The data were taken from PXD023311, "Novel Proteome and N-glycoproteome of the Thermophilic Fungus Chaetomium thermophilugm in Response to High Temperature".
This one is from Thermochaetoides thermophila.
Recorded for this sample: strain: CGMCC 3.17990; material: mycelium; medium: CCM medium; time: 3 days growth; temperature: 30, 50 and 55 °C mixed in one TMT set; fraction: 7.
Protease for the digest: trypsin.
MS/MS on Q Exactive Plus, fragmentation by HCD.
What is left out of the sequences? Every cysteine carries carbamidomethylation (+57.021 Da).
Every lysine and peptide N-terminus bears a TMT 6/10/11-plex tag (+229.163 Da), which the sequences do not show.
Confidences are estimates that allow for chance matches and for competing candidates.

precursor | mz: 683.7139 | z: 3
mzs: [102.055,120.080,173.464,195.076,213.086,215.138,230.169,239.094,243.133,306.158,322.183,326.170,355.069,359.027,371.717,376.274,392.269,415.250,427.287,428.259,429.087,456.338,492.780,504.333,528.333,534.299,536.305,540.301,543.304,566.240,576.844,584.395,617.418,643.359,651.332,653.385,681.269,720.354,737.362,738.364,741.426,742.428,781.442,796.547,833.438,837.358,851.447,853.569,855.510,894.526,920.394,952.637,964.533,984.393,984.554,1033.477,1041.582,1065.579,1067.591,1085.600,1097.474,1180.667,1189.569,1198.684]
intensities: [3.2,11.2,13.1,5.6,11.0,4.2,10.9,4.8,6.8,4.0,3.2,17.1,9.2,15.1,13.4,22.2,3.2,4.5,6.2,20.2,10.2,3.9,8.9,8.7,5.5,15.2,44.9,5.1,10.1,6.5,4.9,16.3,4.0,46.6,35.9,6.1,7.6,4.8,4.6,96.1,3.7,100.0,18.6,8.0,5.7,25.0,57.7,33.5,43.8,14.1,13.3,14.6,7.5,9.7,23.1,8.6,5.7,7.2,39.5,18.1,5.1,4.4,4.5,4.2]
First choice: NAIDVLETLLSDCK
P(correct): 0.99
Molecular formula: C83[13C]8H155N19[15N]2O29S | Precursor mass error: -1.5 ppm | Backbone bonds with an ion: 12 of 13 | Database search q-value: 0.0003 | Protein's organism: Chaetomium thermophilum | Measured neutral mass: 2048.120 Da | Residues whose order the peaks leave open: N1-A2
Interpreted peaks:
102.06: immonium E
215.14: internal TL
230.17: whole tag
243.13: internal LE
326.17: y3 2+
376.27: y1
415.25: b2
528.33: b3
536.31: y2
643.36: b4
651.33: y3
720.35: y4-H2O
738.36: y4
742.43: b5
833.44: y5-H2O
851.45: y5
855.51: b6
964.53: y6
984.55: b7
1065.58: y7
1067.59: b8-H2O
1085.60: b8
1180.67: b9-H2O
1198.68: b9
Probably mixed in: LIQVLGVLM[+15.9949]GVDMEMR, charge 3, m/z 683.71; its peaks: y2 306.16, b2 456.34, y4 566.24, b3 584.40, y5 681.27, b5 796.55, y7 837.36, b6 853.57, b7 952.64, y8 984.39, y9 1097.47